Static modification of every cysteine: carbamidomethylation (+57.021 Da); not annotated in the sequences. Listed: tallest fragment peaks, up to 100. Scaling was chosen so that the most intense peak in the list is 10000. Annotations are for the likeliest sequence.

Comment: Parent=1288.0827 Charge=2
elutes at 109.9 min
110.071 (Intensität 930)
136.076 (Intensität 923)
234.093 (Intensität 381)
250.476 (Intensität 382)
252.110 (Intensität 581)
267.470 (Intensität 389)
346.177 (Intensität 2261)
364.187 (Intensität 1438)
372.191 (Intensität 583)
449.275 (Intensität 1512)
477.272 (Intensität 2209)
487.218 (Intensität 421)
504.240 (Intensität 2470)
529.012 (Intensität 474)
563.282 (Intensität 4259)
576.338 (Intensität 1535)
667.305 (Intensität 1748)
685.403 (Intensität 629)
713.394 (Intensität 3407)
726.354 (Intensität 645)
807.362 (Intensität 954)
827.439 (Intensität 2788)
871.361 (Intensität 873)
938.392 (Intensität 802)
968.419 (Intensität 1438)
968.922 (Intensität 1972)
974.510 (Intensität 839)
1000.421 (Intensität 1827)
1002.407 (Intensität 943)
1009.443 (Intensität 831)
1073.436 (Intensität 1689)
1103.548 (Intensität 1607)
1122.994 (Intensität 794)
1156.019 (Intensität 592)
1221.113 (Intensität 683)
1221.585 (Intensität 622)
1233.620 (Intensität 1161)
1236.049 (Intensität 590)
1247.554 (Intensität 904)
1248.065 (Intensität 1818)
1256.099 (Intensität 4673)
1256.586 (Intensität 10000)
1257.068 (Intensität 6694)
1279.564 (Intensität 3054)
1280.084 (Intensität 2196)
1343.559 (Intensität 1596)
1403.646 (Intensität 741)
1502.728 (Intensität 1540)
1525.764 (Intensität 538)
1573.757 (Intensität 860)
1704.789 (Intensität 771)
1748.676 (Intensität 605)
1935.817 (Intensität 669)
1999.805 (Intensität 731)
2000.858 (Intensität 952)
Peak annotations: 504.240 y4, 667.305 y5 +Y, 871.361 y7 +GM[Oxidation], 1002.407 y8 +M, 1073.436 y9 +A, 1343.559 y13, 1999.805 y18, 1000.421 y18^2+, 364.187 b3 +VTY, 477.272 b4 +L, 576.338 b5 +V, 713.394 b6 +H, 827.439 b7 +N, 974.510 b8 +F, 1103.548 b9 +E, 1403.646 b13, 1502.728 b14 +V, 1573.757 b15 +A, 1704.789 b16 +M, 372.191 y3-H2O, 487.218 y4-NH3, 807.362 y7-CH4SO, 1009.443 y9-CH4SO, 1935.817 y18-CH4SO, 968.419 y18-CH4SO^2+, 346.177 b3-H2O, 449.275 a4, 685.403 a6, 1279.564 prec-NH3^2+, 252.110 int. HN, 110.071 H immonium, 136.076 Y immonium, 968.922 y18-CH4SO^2+ isotope
Assignment: VTYLVHNFEEGGGVAMGM[Oxidation]YNQDK, probability 98%
PTMs: oxidation on M18 | Backbone bonds with an ion: 14 of 22 | Organism: Homo sapiens

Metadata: Sampled organism(s): Homo sapiens. Sample details: method: Q Exactive, LC-MS/MS. The proteins had been digested by trypsin. Fragmentation technique: HCD.